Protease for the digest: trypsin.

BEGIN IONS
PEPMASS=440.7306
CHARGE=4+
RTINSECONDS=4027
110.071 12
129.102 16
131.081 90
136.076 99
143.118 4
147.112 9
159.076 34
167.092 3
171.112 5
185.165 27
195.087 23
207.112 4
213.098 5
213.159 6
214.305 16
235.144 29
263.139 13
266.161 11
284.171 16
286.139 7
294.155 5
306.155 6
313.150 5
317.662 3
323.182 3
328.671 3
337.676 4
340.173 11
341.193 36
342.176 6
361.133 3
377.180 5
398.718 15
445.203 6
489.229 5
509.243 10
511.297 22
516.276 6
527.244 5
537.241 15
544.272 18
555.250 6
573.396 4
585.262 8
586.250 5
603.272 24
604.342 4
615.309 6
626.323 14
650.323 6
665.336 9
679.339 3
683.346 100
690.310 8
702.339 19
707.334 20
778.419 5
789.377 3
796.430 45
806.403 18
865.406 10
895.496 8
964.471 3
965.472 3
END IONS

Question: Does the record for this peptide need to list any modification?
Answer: Modifications to report: none.

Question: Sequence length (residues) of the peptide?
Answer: Peptide length = 17 residues.

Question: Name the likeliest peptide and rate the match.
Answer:
1) SASDKNVYVIGDAVGHK | very high, 99%

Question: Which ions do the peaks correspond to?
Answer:
* 147.112 = y1
* 284.171 = y2
* 341.193 = y3
* 511.297 = y5
* 626.323 = y6
* 683.346 = y7
* 342.176 = y7^2
* 796.430 = y8
* 398.718 = y8^2
* 895.496 = y9
* 159.076 = b2
* 361.133 = b4
* 489.229 = b5
* 603.272 = b6
* 702.339 = b7
* 865.406 = b8
* 964.471 = b9
* 129.102 = y1-18
* 266.161 = y2-18
* 323.182 = y3-18
* 665.336 = y7-18
* 778.419 = y8-18
* 585.262 = b6-18
* 586.250 = b6-17
* 131.081 = a2
* 143.118 = internal IG-28
* 167.092 = internal GH-28
* 171.112 = internal IG
* 185.165 = internal VI-28
* 195.087 = internal GH
* 213.159 = internal VI
* 235.144 = internal VY-28
* 263.139 = internal VY
* 286.139 = internal IGD
* 294.155 = internal VGH
* 377.180 = internal NVY
* 445.203 = internal SDKN
* 110.071 = imm(H)
* 136.076 = imm(Y)
* 965.472 = b9 iso1

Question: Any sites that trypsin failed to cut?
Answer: n = 1; after K5.

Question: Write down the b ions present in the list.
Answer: b2, b4, b5, b6, b7, b8 and b9.

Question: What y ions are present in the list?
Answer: y1, y2, y3, y5, y6, y7, y8 and y9.

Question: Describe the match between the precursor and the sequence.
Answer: The mass error is +1.8 ppm, as the calculated m/z is 440.7298.